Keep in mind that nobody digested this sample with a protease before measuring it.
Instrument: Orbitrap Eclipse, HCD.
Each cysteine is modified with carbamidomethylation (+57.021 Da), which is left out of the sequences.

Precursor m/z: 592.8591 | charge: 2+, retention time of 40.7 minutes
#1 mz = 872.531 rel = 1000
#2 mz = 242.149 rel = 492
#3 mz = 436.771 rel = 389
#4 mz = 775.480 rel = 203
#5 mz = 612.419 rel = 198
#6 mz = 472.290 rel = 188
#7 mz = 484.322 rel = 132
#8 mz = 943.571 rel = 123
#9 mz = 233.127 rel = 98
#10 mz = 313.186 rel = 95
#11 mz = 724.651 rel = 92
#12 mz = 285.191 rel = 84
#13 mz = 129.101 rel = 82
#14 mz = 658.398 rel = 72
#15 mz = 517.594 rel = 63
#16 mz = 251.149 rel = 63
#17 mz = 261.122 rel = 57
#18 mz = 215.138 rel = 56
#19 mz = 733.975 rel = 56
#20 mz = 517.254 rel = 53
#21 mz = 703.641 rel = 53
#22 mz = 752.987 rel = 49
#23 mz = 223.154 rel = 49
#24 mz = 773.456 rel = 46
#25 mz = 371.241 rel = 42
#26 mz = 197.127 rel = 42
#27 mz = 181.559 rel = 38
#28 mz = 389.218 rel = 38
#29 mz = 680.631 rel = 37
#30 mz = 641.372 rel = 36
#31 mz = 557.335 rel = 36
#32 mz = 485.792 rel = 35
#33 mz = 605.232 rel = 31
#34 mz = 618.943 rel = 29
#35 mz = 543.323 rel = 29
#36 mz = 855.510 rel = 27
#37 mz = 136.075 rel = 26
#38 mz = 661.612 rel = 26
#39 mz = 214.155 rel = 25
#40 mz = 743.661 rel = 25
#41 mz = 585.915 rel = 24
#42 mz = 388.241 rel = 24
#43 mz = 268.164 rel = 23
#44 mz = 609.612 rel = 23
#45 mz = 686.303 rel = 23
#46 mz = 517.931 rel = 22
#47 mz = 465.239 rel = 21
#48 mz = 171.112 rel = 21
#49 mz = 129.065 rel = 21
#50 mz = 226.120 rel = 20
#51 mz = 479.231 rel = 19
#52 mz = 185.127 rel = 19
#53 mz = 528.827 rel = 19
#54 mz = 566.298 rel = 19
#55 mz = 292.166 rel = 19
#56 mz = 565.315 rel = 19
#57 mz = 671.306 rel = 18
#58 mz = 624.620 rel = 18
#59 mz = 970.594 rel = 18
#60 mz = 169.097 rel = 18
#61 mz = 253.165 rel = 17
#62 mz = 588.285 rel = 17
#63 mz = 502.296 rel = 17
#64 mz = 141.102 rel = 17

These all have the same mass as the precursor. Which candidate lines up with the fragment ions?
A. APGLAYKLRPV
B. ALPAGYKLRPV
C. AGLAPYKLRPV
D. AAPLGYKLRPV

Answer: C

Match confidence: confident
Assignments:
* 129.065 = b2
* 136.075 = immonium Y
* 141.102 = int(AP-28)
* 169.097 = int(AP)
* 171.112 = int(GL)
* 185.127 = int(LA)
* 197.127 = y2-18
* 214.155 = a3
* 215.138 = y2
* 233.127 = int(PY-28)
* 242.149 = b3
* 261.122 = int(PY)
* 285.191 = a4
* 292.166 = int(YK)
* 313.186 = b4
* 371.241 = y3
* 388.241 = y6(2+)
* 389.218 = int(PYK)
* 436.771 = y7(2+)
* 472.290 = y8(2+)
* 484.322 = y4
* 485.792 = b9(2+)
* 528.827 = y9(2+)
* 557.335 = y10(2+)
* 612.419 = y5
* 658.398 = int(PYKLR)
* 775.480 = y6
* 855.510 = y7-17
* 872.531 = y7
* 943.571 = y8
* 970.594 = b9